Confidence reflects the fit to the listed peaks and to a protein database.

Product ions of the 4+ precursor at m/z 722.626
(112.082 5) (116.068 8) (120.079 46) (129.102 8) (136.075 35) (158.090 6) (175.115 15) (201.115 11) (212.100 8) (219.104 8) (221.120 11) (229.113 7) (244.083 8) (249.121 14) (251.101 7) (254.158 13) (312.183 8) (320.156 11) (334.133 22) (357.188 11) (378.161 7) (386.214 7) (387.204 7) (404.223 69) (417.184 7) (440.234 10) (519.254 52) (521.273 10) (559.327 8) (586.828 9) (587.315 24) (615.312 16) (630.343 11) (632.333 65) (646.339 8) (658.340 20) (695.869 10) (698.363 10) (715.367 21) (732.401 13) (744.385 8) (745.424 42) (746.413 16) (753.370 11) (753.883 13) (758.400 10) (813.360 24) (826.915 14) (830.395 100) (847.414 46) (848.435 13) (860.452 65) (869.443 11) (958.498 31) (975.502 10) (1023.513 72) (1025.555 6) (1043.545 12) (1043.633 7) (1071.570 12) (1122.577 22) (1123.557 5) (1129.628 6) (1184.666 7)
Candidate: RPWFAGDKITFADFLVYDILDQTR
Match probability: 0.99
Chemical formula: C136H199N33O37
Calculated mass: 2886.4705 Da
Matched intensity: 68%
Bonds covered: 18 of 23
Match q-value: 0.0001
From protein: Glutathione S-transferase (GSTM3, A0A5F9DRY9)
Location: 203-226
Organism: Oryctolagus cuniculus
Stretches of unproven order: R1-P2, T10-A12, Q22-R24
Peaks accounted for: 404.223 (y3) | 519.254 (y4) | 632.333 (y5) | 745.424 (y6) | 860.452 (y7) | 1023.513 (y8) | 1122.577 (y9) | 254.158 (b2) | 440.234 (b3) | 587.315 (b4) | 658.340 (b5) | 715.367 (b6) | 830.395 (b7) | 958.498 (b8) | 1071.570 (b9) | 695.869 (b12++) | 753.370 (b13++) | 826.915 (b14++) | 158.090 (y1-NH3) | 386.214 (y3-H2O) | 387.204 (y3-NH3) | 615.312 (y5-NH3) | 813.360 (b7-NH3) | 744.385 (b13-H2O++) | 249.121 (int TF) | 120.079 (imm F) | 136.075 (imm Y)

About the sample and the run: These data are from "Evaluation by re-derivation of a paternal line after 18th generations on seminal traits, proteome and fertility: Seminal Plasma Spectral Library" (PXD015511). Source species: Oryctolagus cuniculus. Sample details: strain: paternal line R; material: seminal plasma; extract: 1D SDS-PAGE gel slices, in-gel trypsin digest. The peptides result from digestion with trypsin. Instrument | TripleTOF 5600.